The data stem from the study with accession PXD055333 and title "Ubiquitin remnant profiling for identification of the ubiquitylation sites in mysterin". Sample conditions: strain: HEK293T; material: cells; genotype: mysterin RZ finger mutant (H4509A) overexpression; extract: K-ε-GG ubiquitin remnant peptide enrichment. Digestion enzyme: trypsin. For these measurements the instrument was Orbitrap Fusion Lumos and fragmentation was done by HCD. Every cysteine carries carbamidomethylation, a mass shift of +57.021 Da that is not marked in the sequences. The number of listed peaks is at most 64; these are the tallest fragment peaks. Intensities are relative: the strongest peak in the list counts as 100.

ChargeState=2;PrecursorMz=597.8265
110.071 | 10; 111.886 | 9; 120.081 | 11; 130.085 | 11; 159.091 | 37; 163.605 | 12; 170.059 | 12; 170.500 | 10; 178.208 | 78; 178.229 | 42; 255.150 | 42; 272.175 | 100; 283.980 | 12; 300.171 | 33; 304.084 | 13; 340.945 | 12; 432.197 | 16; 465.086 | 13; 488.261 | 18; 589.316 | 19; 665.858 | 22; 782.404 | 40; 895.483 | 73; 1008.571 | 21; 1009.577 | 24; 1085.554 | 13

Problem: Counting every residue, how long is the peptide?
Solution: 9 residues in total.

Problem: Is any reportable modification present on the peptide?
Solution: No, nothing to report.

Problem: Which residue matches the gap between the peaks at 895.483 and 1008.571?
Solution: With a residue mass of 113.084, leucine or isoleucine (L/I) matches the gap of 113.088.

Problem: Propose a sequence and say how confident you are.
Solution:
1. WLLFFHFGK (0.99)

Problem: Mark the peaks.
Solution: a2 at 272.175; y7 at 895.483; y6 at 782.404; immonium W at 159.091; b2 at 300.171; y8 isotope at 1009.577; y8 at 1008.571; precursor-NH3++ at 589.316; y4 at 488.261; immonium F at 120.081; y1-NH3 at 130.085; immonium H at 110.071